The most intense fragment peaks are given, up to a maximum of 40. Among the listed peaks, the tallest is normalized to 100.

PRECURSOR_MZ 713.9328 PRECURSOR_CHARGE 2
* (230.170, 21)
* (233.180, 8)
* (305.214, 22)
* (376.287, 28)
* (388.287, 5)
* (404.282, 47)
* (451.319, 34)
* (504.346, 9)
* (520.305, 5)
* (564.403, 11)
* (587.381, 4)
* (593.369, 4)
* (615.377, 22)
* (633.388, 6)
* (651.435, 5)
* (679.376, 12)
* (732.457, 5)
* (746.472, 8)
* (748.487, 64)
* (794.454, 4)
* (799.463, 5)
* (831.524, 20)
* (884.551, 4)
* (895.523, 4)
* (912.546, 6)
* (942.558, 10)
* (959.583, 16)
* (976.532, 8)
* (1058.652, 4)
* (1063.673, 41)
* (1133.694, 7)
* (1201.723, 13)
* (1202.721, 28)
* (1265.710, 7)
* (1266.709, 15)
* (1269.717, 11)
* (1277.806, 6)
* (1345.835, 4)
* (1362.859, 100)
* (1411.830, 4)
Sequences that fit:
  (+304.21)-VQM(+15.99)PSLK(+304.21), 0.99
PTMs: a TMTpro tag on the N-terminus, oxidation on M3 and a TMTpro tag on K7; Elemental formula: C51[13C]14H113N11[15N]4O17S; Error: -0.0 ppm; Share of listed intensity explained: 48%; Backbone bonds with an ion: 6 of 6; From protein: AHNAK nucleoprotein 2 (Ahnak2, A0A7N9VR94); Species: Mus musculus; Residues whose order the peaks leave open: none
Peak assignments:
m/z 748.487: y4+
m/z 404.282: b1+
m/z 451.319: y1+
m/z 376.287: a1+
m/z 305.214: tag ion
m/z 615.377: b3-CH4SO+
m/z 831.524: y5-CH4SO+
m/z 959.583: y6-CH4SO+
m/z 679.376: b3+
m/z 564.403: y2+
m/z 504.346: a2+
m/z 912.546: b6-CH4SO+
m/z 799.463: b5-CH4SO+
m/z 651.435: y3+
m/z 895.523: y5+

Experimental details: The sample is from Mus musculus. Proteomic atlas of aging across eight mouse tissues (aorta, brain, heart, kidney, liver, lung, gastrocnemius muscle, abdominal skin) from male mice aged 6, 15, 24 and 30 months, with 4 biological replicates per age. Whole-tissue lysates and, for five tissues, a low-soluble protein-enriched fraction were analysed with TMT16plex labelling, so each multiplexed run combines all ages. Experimental condition: strain: C57BL/6J; genotype: wild type; mixed in run: ages 6, 15, 24 and 30 months. Protease: trypsin. Instrument: Orbitrap Fusion Lumos.